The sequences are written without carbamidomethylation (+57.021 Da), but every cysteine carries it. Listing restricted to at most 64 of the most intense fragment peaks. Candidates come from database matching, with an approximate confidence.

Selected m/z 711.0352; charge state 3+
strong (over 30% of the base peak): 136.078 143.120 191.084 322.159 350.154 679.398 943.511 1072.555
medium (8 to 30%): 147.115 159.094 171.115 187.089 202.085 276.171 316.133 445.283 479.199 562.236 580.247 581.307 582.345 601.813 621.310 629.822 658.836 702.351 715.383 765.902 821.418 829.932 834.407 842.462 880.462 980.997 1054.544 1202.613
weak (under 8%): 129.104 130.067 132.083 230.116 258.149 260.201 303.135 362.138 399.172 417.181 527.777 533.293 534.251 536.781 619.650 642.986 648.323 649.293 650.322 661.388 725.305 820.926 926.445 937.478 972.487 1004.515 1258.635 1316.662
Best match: GISNTQTINPTGLGKDEETR
Estimated probability: 99%
PTMs: none | Formula: C87H147N27O35 | Monoisotopic mass: 2130.0553 Da | Measured neutral mass: 2130.084 Da | Termini: one end was not made by the enzyme
Explained peaks:
- a2, 143.120
- b2, 171.115
- b3, 258.149
- y2, 276.171
- SNT internal, 303.135
- y11++, 601.813
- y5, 649.293
- y12-NH3++, 650.322
- y12++, 658.836
- b7, 702.351
- y13++, 715.383
- y14++, 765.902
- y15-H2O++, 820.926
- y15-NH3++, 821.418
- y15++, 829.932
- y7, 834.407
- y16++, 880.462
- y17++, 937.478
- y18-NH3++, 972.487
- y18++, 980.997
- y9, 1004.515
- y11, 1202.613
- y12, 1316.662

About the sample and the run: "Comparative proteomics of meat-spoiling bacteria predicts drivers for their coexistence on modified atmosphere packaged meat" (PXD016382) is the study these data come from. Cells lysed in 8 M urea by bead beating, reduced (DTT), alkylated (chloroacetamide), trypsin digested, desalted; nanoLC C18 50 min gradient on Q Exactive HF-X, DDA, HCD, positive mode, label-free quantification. Experimental condition: material: bacterial cells; medium: meat simulation medium; time: exponential growth phase. The protease here was trypsin. Setup: Q Exactive HF-X, HCD.